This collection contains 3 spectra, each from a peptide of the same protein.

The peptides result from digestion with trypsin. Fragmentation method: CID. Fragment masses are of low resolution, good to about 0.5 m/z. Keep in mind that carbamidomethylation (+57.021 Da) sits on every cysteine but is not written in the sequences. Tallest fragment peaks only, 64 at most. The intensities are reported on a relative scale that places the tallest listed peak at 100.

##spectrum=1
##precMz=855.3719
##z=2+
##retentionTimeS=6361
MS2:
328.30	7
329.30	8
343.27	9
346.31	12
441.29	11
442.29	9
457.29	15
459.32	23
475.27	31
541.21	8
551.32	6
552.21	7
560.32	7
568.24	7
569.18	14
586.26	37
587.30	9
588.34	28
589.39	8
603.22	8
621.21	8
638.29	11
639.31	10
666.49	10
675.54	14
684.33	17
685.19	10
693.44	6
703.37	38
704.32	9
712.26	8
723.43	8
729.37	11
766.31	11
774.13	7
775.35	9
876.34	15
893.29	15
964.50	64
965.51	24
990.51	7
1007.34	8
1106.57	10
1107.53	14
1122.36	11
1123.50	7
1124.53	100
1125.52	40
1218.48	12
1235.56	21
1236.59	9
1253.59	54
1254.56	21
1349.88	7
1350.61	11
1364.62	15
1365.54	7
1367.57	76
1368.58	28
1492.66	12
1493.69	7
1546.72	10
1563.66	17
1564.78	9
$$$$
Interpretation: DNINECFNDLEQAK
Conf.: 0.99
Assignments:
ion	m/z
y3-H2O	328.30
y3-NH3	329.30
b3	343.27
y3	346.31
b4 or y4-H2O	457.29
y4	475.27
b5-H2O	568.24
b5-NH3	569.18
b5	586.26
b5 M+1	587.30
y5	588.34
y5 M+1	589.39
y11++	684.33
y6	703.37
y6 M+1	704.32
b6-NH3	729.37
b7-NH3	876.34
b7	893.29
y8	964.50
y8 M+1	965.51
b8-NH3	990.51
b8	1007.34
y9-H2O	1106.57
y9-NH3	1107.53
b9	1122.36
b9 M+1	1123.50
y9	1124.53
y9 M+1	1125.52
b10-NH3	1218.48
b10	1235.56
y10	1253.59
y10 M+1	1254.56
y11-NH3	1350.61
b11	1364.62
b11 M+1	1365.54
y11	1367.57
y11 M+1	1368.58
b12	1492.66
b12 M+1	1493.69
b13-NH3	1546.72
b13	1563.66
b13 M+1	1564.78

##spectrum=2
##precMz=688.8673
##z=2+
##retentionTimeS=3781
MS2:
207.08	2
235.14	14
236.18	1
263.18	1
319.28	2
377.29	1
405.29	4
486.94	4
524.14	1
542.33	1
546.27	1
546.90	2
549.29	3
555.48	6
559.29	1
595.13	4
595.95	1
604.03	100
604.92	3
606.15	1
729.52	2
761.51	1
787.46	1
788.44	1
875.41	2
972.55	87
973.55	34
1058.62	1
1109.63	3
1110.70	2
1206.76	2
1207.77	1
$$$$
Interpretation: GIPHPNIVTESGR
Conf.: 0.99
Assignments:
ion	m/z
y3	319.28
b4	405.29
y9++	486.94
y5	549.29
y10++	555.48
y11++	604.03
y8	875.41
y9	972.55
y9 M+1	973.55
b10	1058.62
y10	1109.63
y10 M+1	1110.70

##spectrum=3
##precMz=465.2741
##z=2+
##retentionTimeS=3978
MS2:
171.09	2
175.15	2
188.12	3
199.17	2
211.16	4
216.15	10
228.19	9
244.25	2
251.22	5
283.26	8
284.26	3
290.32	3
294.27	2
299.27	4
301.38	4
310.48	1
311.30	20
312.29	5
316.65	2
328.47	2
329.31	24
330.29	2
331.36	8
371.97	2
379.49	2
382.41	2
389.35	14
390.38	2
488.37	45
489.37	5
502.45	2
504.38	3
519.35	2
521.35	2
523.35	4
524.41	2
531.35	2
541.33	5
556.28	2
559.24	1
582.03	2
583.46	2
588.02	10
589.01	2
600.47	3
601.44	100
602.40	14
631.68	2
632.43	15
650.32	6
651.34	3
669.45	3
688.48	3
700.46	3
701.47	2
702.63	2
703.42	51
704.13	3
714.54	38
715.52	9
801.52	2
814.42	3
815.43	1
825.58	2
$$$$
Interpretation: NTIIVVDR
Conf.: 0.99
Assignments:
ion	m/z
y1	175.15
a2	188.12
b2	216.15
y2	290.32
b3-H2O	311.30
b3	329.31
y3	389.35
y3 M+1	390.38
y4	488.37
y4 M+1	489.37
b5-H2O	523.35
b5	541.33
y5	601.44
y5 M+1	602.40
y6	714.54
y6 M+1	715.52

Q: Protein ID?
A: Biosynthetic arginine decarboxylase (speA, A0A1Z3NCA5, Bdellovibrio bacteriovorus).

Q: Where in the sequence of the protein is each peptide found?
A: NTIIVVDR (167-174), GIPHPNIVTESGR (325-337), DNINECFNDLEQAK (386-399).

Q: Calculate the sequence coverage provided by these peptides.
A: 6% of the sequence (35 out of 634 residues).